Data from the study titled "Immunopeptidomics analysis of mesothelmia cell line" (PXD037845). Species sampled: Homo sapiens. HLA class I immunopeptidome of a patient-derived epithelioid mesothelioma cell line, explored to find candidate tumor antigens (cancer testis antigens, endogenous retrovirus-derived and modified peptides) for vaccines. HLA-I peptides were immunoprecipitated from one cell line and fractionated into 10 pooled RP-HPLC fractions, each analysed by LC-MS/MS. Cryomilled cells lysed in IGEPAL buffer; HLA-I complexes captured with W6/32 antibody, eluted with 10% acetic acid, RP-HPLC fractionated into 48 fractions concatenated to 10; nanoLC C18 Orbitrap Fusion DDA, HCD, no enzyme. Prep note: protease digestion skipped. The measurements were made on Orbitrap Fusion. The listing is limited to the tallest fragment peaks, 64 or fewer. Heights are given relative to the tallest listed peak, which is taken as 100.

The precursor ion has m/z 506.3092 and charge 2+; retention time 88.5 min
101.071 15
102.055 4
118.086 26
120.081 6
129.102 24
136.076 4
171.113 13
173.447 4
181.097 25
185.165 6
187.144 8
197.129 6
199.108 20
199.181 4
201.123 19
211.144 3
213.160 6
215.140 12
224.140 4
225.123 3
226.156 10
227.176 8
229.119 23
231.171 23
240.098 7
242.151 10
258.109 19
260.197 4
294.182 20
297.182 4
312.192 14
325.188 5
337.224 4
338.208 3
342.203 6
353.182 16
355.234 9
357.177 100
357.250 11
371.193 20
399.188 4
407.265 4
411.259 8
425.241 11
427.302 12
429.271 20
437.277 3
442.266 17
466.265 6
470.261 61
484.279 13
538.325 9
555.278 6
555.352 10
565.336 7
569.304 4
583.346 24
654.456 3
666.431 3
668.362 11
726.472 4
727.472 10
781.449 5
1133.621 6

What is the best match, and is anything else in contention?
VEQILPTLV (confidence 99%)

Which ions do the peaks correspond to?
118.09,y1
231.17,y2
429.27,y4
229.12,b2
357.18,b3
470.26,b4
583.35,b5
781.45,b7
213.16,y2-H2O
411.26,y4-H2O
565.34,b5-H2O
201.12,a2
442.27,a4
555.35,a5
171.11,PT-CO internal
181.10,PT-H2O internal
187.14,TL-CO internal
197.13,TL-H2O internal
199.11,PT internal
199.18,IL-CO internal
211.14,LP internal
215.14,TL internal
227.18,IL internal
240.10,EQ-H2O internal
242.15,QI internal
258.11,EQ internal
294.18,LPT-H2O internal
312.19,LPT internal
353.18,EQI-H2O internal
355.23,QIL internal
371.19,EQI internal
484.28,EQIL internal
101.07,Imm-Q
102.06,Imm-E

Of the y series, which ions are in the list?
y1, y2 and y4.

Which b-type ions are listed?
b2, b3, b4, b5 and b7.

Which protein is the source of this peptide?
Importin subunit alpha-1 (KPNA2, P52292), residues 249 to 257.